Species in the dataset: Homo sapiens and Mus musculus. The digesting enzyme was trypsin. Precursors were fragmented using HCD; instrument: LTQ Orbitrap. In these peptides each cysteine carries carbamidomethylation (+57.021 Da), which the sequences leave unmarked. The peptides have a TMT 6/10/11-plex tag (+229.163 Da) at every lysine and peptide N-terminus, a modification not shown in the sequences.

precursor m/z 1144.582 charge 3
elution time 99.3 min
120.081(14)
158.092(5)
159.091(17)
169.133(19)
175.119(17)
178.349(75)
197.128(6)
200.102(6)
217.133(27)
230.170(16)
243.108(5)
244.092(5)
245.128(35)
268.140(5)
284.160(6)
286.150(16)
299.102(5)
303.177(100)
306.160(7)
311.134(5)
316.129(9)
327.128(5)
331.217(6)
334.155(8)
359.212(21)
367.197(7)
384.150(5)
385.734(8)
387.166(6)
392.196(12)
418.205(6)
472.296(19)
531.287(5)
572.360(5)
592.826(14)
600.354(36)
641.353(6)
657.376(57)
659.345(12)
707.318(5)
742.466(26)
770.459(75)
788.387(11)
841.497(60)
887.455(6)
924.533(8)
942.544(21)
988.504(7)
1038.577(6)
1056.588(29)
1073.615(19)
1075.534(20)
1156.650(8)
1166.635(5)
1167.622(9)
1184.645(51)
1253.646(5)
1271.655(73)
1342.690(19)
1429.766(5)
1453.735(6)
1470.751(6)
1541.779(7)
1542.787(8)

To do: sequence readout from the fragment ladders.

The precursor ion at m/z 1144.582 carries charge 3+, so its neutral mass is 3430.724 Da.

Series: y; read from: C-terminus; start: water plus a proton (19.018):
y1 175.119: +156.101 = R
y2 303.177: +128.058 = Q
y3 418.205: +115.028 = D
y4 531.287: +113.082 = L/I
y5 659.345: +128.058 = Q
y6 788.387: +129.042 = E
y7 887.455: +99.068 = V
y8 988.504: +101.049 = T
y9 1075.534: +87.030 = S
y11 1271.655: +196.121 = a gap, perhaps P + V
y12 1342.690: +71.035 = A
y13 1470.751: +128.061 = Q
y14 1541.779: +71.028 = A
What is left from the last y ion to MH+: 1889.95 = unidentified residues

b series, N-terminal end first, starting from the mass of a proton (1.007):
b1 359.212: +358.205 = E with the terminal +229.16
b2 472.296: +113.084 = L/I
b3 600.354: +128.058 = Q
b4 657.376: +57.022 = G
b5 770.459: +113.083 = L/I
b6 841.497: +71.038 = A
b7 942.544: +101.047 = T
b8 1056.588: +114.044 = N
b9 1184.645: +128.057 = Q

Joining the ladders at b 1184.645 and y 1541.779: 706.31 = unidentified residues

These singly charged ions give only part of the sequence: ELQGLATNQ<gap 706.31>AQA<gap 196.121>STVEQLDQR. Leu and Ile weigh the same, so both are written L.

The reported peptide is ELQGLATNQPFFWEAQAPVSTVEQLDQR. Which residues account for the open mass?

The gap of 706.31 is PFFWE, calculated 706.311.
The gap of 196.121 is PV, calculated 196.121.
Its calculated mass is 3430.736 Da, and the precursor gives 3430.724.

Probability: 99%
What each peak is: 175.119 y1+; 303.177 y2+; 418.205 y3+; 531.287 y4+; 659.345 y5+; 788.387 y6+; 887.455 y7+; 988.504 y8+; 1075.534 y9+; 1271.655 y11+; 1342.690 y12+; 1470.751 y13+; 1541.779 y14+; 359.212 b1+; 472.296 b2+; 600.354 b3+; 657.376 b4+; 770.459 b5+; 841.497 b6+; 942.544 b7+; 1056.588 b8+; 1184.645 b9+; 158.092 y1-NH3+; 286.150 y2-NH3+; 1253.646 y11-H2O+; 1453.735 y13-NH3+; 924.533 b7-H2O+; 1038.577 b8-H2O+; 1166.635 b9-H2O+; 1167.622 b9-NH3+; 331.217 a1+; 572.360 a3+; 742.466 a5+; 1156.650 a9+; 169.133 internal PV-CO; 197.128 internal PV; 200.102 internal AQ; 217.133 internal PF-CO; 243.108 internal NQ; 244.092 internal DQ; 245.128 internal PF; 284.160 internal PVS; 306.160 internal FW-CO; 316.129 internal WE; 334.155 internal FW; 387.166 internal WEA; 392.196 internal PFF; 707.318 internal PFFWE; 120.081 imm. F; 159.091 imm. W; 230.170 tag ion; 1542.787 y14+ 13C